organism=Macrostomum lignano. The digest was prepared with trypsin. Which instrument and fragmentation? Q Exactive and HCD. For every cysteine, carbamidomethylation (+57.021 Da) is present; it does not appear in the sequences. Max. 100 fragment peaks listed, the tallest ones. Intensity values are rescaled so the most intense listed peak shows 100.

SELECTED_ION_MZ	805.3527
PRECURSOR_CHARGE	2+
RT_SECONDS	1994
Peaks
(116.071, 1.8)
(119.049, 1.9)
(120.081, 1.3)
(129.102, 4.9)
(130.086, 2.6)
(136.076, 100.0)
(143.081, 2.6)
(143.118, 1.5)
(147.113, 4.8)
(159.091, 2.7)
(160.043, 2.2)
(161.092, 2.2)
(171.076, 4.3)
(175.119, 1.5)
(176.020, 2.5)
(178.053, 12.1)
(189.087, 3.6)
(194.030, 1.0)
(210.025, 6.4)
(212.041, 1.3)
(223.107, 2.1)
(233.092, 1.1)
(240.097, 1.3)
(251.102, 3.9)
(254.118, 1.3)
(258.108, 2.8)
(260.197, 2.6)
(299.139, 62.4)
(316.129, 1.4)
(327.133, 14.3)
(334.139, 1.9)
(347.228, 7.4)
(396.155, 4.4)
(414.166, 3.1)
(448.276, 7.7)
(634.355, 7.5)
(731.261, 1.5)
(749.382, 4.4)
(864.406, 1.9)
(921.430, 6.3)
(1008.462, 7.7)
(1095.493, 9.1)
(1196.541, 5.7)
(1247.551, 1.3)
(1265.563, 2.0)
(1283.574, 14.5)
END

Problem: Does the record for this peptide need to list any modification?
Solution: No, there is none to report.

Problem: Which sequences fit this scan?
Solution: YYSTSSGDDWTSLK (0.99)

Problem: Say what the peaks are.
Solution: 129.102 = y1-H2O, 130.086 = y1-NH3, 136.076 = imm(Y), 147.113 = y1, 159.091 = imm(W), 161.092 = int. ST-CO, 171.076 = int. ST-H2O, 189.087 = int. ST, 223.107 = int. YS-CO, 233.092 = int. YS-H2O, 251.102 = int. YS, 260.197 = y2, 299.139 = a2, 327.133 = b2, 347.228 = y3, 396.155 = b3-H2O, 414.166 = b3, 448.276 = y4, 634.355 = y5, 749.382 = y6, 864.406 = y7, 921.430 = y8, 1008.462 = y9, 1095.493 = y10, 1196.541 = y11, 1265.563 = y12-H2O, 1283.574 = y12

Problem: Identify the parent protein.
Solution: Heat shock protein 90 (hsp90, A0A0M4HFL9), residues 451 to 464 (not unique: other genes encoding it, 1).

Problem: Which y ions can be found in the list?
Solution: y1, y2, y3, y4, y5, y6, y7, y8, y9, y10, y11 and y12.

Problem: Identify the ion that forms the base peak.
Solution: Peak at m/z 136.076, assigned imm(Y): the immonium ion of tyrosine.